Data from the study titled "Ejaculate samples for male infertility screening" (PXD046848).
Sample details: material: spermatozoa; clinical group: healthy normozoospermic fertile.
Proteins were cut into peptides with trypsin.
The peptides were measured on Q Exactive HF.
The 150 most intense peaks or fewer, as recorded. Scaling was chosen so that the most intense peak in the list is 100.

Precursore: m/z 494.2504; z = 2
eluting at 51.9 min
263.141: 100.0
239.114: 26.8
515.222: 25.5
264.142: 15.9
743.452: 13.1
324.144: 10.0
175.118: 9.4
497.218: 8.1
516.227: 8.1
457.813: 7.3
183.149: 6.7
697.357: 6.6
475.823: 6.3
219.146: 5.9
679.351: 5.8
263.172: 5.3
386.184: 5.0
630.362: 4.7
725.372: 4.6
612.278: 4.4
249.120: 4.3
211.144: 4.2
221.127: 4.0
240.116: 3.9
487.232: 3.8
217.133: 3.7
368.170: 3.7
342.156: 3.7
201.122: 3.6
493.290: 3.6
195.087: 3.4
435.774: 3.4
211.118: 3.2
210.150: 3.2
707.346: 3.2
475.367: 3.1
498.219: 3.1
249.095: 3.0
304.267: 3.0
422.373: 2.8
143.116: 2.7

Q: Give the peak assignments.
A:
| m/z | ion |
|---|---|
| 263.141 | y2+ |
| 239.114 | b2+ |
| 386.184 | b3+ |
| 515.222 | b4+ |
| 612.278 | b5+ |
| 725.372 | b6+ |
| 368.170 | b3-H2O+ |
| 497.218 | b4-H2O+ |
| 707.346 | b6-H2O+ |
| 211.118 | a2+ |
| 487.232 | a4+ |
| 183.149 | int. PL-CO |
| 211.144 | int. PL |
| 240.116 | b2+ isotope |
| 264.142 | y2+ isotope |
| 498.219 | b4-H2O+ isotope |
| 516.227 | b4+ isotope |

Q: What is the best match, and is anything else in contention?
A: HTFEPLPF [0.95]

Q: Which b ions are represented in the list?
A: b2, b3, b4, b5 and b6.

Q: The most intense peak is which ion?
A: At m/z 263.141 the ion is y2+, which denotes the last 2 residues (PF), charge 1+.